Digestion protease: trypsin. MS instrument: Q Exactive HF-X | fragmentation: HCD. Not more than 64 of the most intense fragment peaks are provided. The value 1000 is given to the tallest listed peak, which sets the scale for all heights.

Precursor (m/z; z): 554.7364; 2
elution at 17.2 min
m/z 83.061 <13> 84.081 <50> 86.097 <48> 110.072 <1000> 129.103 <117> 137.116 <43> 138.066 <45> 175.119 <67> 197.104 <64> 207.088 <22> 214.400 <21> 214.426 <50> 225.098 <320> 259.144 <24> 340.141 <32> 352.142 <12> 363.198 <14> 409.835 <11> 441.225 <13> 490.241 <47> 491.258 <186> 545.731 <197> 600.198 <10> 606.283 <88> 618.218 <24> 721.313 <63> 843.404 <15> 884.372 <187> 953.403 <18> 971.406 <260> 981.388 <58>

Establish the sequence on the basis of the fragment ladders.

Precursor record: m/z 554.7364 | charge 2+ | neutral mass 1107.458 Da.

Here is the y series, read from the C-terminus and starting from water plus a proton (19.018):
y1 175.119: +156.101 = R
y3 363.198: +188.079 = tentatively G + M, or S + T, order unknown
y? 491.258: +128.060 = tentatively Q, or A + G, order unknown
y? 606.283: +115.025 = D
y? 721.313: +115.030 = D
y? 884.372: +163.059 = Y
y? 971.406: +87.034 = S
From: last y ion; to: whole peptide (MH+); difference: 137.06 = H

b fragments, read from the N-terminus, starting with one proton (1.007):
b2 225.098: +224.091 = tentatively H + S, order unknown
b? 618.218: +393.120 = a stretch of undetermined residues

Result: HSYDD(128.060 Da)(188.079 Da)R, incomplete where a mass is shown.

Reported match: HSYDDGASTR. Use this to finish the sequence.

128.060: GA, 128.059 by calculation
188.079: ST, 188.080 by calculation
The peptide's calculated mass is 1107.458 Da.

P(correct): 0.99
Annotated peaks: y1 at 175.119, y3 at 363.198, y5 at 491.258, y6 at 606.283, y7 at 721.313, y8 at 884.372, y9 at 971.406, b2 at 225.098, b5 at 618.218, y2-NH3 at 259.144, y9-H2O at 953.403, b2-H2O at 207.088, b5-H2O at 600.198, a2 at 197.104, p-H2O++ at 545.731, imm H at 110.072